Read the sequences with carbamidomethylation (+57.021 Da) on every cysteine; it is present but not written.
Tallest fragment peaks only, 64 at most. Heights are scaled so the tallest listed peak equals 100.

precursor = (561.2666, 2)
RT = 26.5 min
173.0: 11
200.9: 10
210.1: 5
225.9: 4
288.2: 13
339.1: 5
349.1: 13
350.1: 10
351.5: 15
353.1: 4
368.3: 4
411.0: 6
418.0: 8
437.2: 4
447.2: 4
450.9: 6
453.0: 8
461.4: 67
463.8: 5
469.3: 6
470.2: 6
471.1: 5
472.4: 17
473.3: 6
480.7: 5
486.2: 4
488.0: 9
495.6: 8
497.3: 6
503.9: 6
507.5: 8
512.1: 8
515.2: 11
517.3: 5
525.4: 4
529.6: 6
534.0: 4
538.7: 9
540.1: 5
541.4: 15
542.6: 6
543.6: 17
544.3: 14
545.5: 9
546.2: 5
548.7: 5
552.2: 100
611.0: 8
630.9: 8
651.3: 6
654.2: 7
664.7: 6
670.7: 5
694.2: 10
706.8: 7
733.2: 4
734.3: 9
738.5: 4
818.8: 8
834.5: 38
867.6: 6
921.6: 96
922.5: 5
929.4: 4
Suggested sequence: TVSPSGSAMER [95%]
Theoretical neutral mass: 1120.5183 Da
Share of listed intensity explained: 46%
Bond coverage: 3 of 10
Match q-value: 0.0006
Organism: Trypanosoma brucei
Neutral mass: 1120.519 Da
Marked peaks:
288.2	b3
461.4	y9++
472.4	b5
473.3	b5 13C
552.2	parent-H2O++
834.5	y8
921.6	y9
922.5	y9 13C

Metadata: The sample under study is from Trypanosoma brucei. Protease for the digest: trypsin. MS2 spectra: CID, acquired on LTQ Orbitrap. Fragment masses are of low resolution, good to about 0.5 m/z.